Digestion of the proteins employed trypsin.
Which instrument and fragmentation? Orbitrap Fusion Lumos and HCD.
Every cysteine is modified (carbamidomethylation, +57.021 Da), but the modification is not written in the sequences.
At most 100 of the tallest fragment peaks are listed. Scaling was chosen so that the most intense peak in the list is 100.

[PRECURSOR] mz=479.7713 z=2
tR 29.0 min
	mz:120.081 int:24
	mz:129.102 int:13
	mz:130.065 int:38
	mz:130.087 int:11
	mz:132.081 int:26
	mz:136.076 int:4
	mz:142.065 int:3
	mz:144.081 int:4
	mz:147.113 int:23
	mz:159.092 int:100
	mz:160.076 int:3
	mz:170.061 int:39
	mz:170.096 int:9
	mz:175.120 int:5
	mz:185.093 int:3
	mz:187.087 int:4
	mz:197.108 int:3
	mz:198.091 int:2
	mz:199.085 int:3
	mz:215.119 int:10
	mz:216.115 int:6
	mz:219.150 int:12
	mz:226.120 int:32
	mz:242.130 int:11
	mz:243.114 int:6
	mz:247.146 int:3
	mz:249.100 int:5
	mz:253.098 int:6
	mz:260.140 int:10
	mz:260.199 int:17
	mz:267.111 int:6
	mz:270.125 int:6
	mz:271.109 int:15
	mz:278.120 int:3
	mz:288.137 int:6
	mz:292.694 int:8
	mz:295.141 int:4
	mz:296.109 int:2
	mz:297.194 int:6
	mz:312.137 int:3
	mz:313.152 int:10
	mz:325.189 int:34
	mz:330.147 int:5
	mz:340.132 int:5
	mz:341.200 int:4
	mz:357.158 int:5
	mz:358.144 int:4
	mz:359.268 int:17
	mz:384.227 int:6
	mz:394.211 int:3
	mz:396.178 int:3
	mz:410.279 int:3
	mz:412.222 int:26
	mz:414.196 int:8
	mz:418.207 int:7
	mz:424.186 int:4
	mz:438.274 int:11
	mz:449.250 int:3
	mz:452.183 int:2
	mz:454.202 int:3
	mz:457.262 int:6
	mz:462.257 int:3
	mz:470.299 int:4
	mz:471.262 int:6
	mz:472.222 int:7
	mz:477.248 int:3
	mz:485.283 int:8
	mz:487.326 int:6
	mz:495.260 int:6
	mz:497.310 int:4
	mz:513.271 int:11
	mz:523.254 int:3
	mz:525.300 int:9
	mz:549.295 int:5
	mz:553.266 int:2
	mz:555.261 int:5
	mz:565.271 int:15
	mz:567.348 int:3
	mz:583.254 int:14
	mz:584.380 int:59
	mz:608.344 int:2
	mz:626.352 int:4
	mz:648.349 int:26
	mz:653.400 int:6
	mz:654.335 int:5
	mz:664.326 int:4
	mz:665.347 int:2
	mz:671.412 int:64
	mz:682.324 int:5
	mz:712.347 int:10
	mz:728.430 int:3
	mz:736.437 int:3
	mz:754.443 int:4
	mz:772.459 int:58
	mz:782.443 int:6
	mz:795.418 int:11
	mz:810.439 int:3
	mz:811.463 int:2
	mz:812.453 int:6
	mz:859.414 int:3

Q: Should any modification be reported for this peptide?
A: No, nothing to report.

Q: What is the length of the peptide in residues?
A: 8 amino acid residues.

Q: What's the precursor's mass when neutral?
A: In daltons, 957.528, from (m/z − 1.00728) × 2.

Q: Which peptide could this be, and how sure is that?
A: {"WTSPQVIK": "99%"}

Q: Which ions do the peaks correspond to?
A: 129.102 y1-H2O | 130.087 y1-NH3 | 147.113 y1 | 159.092 immonium W | 185.093 int. SP | 226.120 int. PQ | 260.140 a2 | 260.199 y2 | 270.125 b2-H2O | 288.137 b2 | 292.694 y5++ | 295.141 int. SPQ-H2O | 313.152 int. SPQ | 325.189 int. PQV | 357.158 b3-H2O | 359.268 y3 | 412.222 int. SPQV | 438.274 int. PQVI | 470.299 y4-NH3 | 471.262 precursor-NH3++ | 472.222 b4 | 487.326 y4 | 567.348 y5-NH3 | 583.254 b5-NH3 | 584.380 y5 | 653.400 y6-H2O | 671.412 y6 | 682.324 b6-NH3 | 772.459 y7

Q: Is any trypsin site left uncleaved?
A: No.